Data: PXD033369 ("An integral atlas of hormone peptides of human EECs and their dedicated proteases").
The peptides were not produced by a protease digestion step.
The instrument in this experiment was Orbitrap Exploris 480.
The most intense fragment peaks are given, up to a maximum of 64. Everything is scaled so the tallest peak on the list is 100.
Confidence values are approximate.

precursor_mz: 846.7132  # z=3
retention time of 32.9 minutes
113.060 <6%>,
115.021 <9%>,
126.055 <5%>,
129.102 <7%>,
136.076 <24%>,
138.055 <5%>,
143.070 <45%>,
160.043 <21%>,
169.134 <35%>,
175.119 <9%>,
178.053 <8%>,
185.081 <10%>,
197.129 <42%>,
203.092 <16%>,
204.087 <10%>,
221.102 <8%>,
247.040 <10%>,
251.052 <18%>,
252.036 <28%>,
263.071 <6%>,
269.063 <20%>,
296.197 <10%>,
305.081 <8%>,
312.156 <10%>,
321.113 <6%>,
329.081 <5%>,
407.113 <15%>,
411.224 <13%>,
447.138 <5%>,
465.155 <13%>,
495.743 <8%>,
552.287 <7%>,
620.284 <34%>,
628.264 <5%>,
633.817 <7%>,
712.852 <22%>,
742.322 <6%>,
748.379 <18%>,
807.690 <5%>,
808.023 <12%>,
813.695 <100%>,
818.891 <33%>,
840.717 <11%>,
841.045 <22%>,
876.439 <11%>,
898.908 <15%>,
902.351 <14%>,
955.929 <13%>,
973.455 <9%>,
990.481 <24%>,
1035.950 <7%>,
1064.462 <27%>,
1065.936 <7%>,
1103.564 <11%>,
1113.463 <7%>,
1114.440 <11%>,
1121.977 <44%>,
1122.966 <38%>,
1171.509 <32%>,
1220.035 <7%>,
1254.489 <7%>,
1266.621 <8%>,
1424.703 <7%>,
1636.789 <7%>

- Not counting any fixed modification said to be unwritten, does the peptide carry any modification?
  Yes, the peptide bears carbamidomethylation on C6, carbamidomethylation on C8 and carbamidomethylation on C20.

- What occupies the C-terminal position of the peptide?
  R (arginine).

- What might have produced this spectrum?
  VPVDGC[Carbamidomethyl]NC[Carbamidomethyl]PDGTYLNQKGEC[Carbamidomethyl]VR (very high)

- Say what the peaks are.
  136.08: Imm-Y, 169.13: a2, 175.12: y1, 197.13: b2, 296.20: b3, 312.16: int PVD, 411.22: b4, 495.74: y8++, 552.29: y9++, 620.28: y5, 633.82: y10++, 712.85: y12++, 742.32: b7, 748.38: y6, 813.70: y21+++, 818.89: y14++, 840.72: parent-H2O+++, 841.05: parent-NH3+++, 876.44: y7, 898.91: y15++, 902.35: b8, 955.93: y16++, 973.46: y8-NH3, 990.48: y8, 1035.95: y17++, 1064.46: y18++, 1103.56: y9, 1113.46: y19-NH3++, 1114.44: b10, 1121.98: y19++, 1171.51: y20++, 1220.04: y21++, 1254.49: b12-H2O, 1266.62: y10, 1424.70: y12, 1636.79: y14